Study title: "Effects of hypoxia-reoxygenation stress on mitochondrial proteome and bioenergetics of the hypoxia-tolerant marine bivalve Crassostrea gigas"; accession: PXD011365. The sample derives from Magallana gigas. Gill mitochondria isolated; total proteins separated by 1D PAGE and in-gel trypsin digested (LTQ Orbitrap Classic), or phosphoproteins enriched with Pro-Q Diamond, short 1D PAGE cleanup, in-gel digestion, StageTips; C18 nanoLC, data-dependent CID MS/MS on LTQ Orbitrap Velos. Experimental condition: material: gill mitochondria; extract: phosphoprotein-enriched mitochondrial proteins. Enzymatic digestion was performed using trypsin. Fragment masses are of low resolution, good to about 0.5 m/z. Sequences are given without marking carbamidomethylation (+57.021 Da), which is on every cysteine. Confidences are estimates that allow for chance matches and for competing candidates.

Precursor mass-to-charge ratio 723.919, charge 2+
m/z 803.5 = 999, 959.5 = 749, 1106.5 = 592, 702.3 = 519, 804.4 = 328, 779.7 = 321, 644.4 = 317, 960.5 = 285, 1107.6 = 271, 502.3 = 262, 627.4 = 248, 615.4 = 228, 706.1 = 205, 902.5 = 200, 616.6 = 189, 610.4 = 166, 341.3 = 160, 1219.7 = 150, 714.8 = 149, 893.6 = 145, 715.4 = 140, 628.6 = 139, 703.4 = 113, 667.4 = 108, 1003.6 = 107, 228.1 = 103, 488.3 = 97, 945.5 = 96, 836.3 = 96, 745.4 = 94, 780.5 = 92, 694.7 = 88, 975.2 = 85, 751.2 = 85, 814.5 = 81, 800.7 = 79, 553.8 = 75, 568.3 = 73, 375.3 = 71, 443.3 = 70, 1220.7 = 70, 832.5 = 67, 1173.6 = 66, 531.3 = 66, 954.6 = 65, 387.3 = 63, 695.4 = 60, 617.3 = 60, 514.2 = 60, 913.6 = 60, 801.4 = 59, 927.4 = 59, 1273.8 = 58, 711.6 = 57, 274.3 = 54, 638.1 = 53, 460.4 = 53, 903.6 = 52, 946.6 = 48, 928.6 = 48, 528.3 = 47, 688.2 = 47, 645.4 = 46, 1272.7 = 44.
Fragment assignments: 274.3 [y2] | 387.3 [y3] | 502.3 [y4] | 615.4 [y5] | 702.3 [y6] | 803.5 [y7] | 902.5 [y8] | 959.5 [y9] | 1106.5 [y10] | 553.8 [y10^2] | 1219.7 [y11] | 610.4 [y11^2] | 667.4 [y12^2] | 228.1 [b2] | 341.3 [b3] | 488.3 [b4] | 644.4 [b6] | 745.4 [b7] | 832.5 [b8] | 945.5 [b9] | 1173.6 [b11] | 1272.7 [b12] | 528.3 [b5-NH3] | 627.4 [b6-NH3] | 814.5 [b8-H2O] | 927.4 [b9-H2O] | 460.4 [a4] | 714.8 [parent-H2O^2] | 645.4 [b6 M+1] | 703.4 [y6 M+1] | 804.4 [y7 M+1] | 903.6 [y8 M+1] | 946.6 [b9 M+1] | 960.5 [y9 M+1] | 1107.6 [y10 M+1] | 1220.7 [y11 M+1]
Likeliest peptide: INIFGVTSLDIVR (prob. 99%)
Mods: none
Formula: C66H111N17O19
Calculated mass: 1445.8242 Da
Share of listed intensity explained: 72%
Precursor neutral mass: 1445.823 Da
Order not fixed by the main ion series: none